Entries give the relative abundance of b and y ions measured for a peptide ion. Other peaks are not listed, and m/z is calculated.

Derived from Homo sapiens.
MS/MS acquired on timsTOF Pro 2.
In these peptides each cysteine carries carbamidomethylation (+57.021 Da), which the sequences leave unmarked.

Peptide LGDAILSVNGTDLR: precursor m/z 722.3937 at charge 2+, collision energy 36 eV
286.1397 43 [b3]
288.2030 10 [y2]
357.1768 100 [b4]
470.2609 50 [b5]
561.2991 37 [y5]
583.3450 11 [b6]
675.3420 60 [y6]
774.4105 58 [y7]
861.4424 73 [y8]
974.5266 13 [y9]
1087.6106 27 [y10]
1156.5845 15 [b12]
1158.6477 25 [y11]

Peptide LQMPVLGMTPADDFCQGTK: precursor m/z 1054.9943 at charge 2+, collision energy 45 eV
305.1819 90 [y3]
569.3116 100 [b5]
593.2712 83 [y5]
682.3956 83 [b6]
739.4171 23 [b7]
970.3935 77 [y8]
971.5052 79 [b9]
1138.4834 56 [y10]
1239.5310 67 [y11]
1370.5715 81 [y12]
1427.5930 83 [y13]
1540.6770 92 [y14]
1639.7455 50 [y15]

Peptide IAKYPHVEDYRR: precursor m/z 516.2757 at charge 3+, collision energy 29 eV
247.6453 29 [y3++]
419.2143 20 [y6++]
476.2867 16 [b4]
487.7438 23 [y7++]
494.2834 14 [y3]
527.2719 18 [b9++]
536.2701 100 [y8++]
608.8035 16 [b10++]
609.3104 8 [y4]
617.8018 84 [y9++]
681.8493 20 [y10++]
717.3679 20 [y11++]
738.3529 16 [y5]
837.4213 14 [y6]
974.4802 8 [y7]
1053.5364 7 [b9]
1071.5330 3 [y8]

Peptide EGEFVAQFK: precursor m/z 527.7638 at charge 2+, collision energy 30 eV
294.1812 58 [y2]
316.1139 45 [b3]
422.2398 44 [y3]
463.1823 8 [b4]
493.2769 65 [y4]
562.2507 8 [b5]
592.3453 100 [y5]
633.2878 40 [b6]
739.4138 42 [y6]
868.4564 51 [y7]
925.4778 36 [y8]

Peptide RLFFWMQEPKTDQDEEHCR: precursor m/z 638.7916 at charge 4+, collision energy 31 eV
335.1496 31 [y2]
375.7079 34 [b5++]
417.2609 42 [b3]
423.1640 40 [y6++]
472.2085 97 [y3]
505.2575 23 [b7++]
564.3293 100 [b4]
601.2511 37 [y4]
659.2780 50 [y10++]
707.8044 95 [y11++]
730.2937 44 [y5]
750.4086 50 [b5]
790.3900 21 [b12++]
845.3206 33 [y6]
881.4491 40 [b6]
911.9327 77 [b14++]
973.3792 10 [y7]
976.4540 67 [b15++]
1009.5076 51 [b7]
1088.4061 9 [y8]
1138.5503 40 [b8]
1141.9833 39 [y17++]
1189.4539 19 [y9]
1317.5488 10 [y10]

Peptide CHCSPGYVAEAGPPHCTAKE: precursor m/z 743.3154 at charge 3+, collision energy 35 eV
298.0968 31 [b2]
373.1685 14 [y6++]
431.6522 18 [b7++]
458.1275 7 [b3]
470.2213 100 [y8++]
481.1864 38 [b8++]
545.1595 29 [b4]
598.7719 13 [y11++]
608.2708 18 [y5]
634.2904 32 [y12++]
745.3298 27 [y6]
810.8378 32 [b15++]
842.3825 16 [y7]
842.3934 27 [y16++]
862.2971 32 [b7]
885.9094 8 [y17++]
939.4353 46 [y8]
961.3655 14 [b8]
996.4567 14 [y9]
1032.4026 6 [b9]
1161.4452 8 [b10]
1289.5038 6 [b12]

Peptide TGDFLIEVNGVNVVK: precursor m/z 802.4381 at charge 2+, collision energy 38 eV
274.1034 24 [b3]
421.1718 41 [b4]
459.2926 19 [y4]
534.2559 7 [b5]
558.3610 33 [y5]
615.3824 18 [y6]
647.3399 7 [b6]
729.4254 26 [y7]
828.4938 39 [y8]
957.5364 8 [y9]
1070.6205 100 [y10]
1145.5837 34 [b11]
1183.7045 15 [y11]
1358.6951 20 [b13]

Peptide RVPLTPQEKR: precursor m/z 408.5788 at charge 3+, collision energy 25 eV
284.1843 70 [b5++]
303.2139 71 [y2]
329.1876 83 [y5++]
353.2296 96 [b3]
432.2565 13 [y3]
466.3136 100 [b4]
560.3151 70 [y4]
567.3613 60 [b5]
657.3679 82 [y5]